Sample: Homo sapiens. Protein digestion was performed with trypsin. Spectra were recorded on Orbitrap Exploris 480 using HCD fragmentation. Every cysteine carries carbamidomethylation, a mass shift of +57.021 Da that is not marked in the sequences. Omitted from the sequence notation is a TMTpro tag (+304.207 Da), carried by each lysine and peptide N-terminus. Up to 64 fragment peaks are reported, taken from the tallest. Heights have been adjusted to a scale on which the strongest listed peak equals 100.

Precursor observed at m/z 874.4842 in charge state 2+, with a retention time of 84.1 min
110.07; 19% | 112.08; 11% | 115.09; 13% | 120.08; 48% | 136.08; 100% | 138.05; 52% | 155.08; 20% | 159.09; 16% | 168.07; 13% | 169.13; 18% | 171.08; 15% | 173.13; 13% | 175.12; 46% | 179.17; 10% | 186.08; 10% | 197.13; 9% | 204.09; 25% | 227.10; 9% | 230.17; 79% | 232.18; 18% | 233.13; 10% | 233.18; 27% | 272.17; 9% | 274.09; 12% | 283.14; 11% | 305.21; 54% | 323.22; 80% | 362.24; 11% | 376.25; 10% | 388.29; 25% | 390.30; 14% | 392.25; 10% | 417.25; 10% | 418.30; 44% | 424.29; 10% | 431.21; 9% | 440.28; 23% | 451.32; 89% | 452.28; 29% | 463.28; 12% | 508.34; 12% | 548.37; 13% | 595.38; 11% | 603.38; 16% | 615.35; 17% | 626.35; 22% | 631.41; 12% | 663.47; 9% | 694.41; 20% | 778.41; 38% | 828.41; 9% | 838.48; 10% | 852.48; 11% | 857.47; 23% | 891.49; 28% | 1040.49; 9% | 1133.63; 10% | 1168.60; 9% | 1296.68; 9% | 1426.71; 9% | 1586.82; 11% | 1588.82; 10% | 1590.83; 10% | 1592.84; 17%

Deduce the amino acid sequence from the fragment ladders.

Precursor at m/z 874.4842 and 2+, hence neutral mass 1746.954 Da.

Here is the y series, read from the C-terminus and starting from water plus a proton (19.018):
y1 451.32: +432.30 = K(+304.21)
y3 694.41: +243.09 = tentatively D + Q, or E + N, or G + W, order unknown
y4 857.47: +163.06 = Y
y(n) 1296.68: +439.21 = an unresolved gap
Delta mass, final y ion to intact peptide (MH+): 451.28 = F with the terminal +304.21

b fragments, read from the N-terminus, starting with one proton (1.007):
b1 452.28: +451.27 = F with the terminal +304.21
b2 615.35: +163.07 = Y
b3 778.41: +163.06 = Y
b4 891.49: +113.08 = L/I
b6 1168.60: +277.11 = tentatively N + Y, order unknown
Subtract the last b ion from the whole peptide (MH+, less water): 561.35 = tentatively E + K(+304.21), order unknown

Joining the ladders at b 1168.60 and y 694.41: 114.04 = N
Joining the ladders at b 1168.60 and y 451.32: 129.05 = E

The spectrum is assigned to FYYIYNEK, calculated mass 1746.948 Da. Telling L from I takes more than these masses.

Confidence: 90%
Assigned peaks: imm Y 136.08; y1 451.32; tag ion 305.21; imm F 120.08; b3 778.41; b1 452.28; b4 891.49; y4 857.47; y3 694.41; b2 615.35; a1 424.29; b6 1168.60; y7 1296.68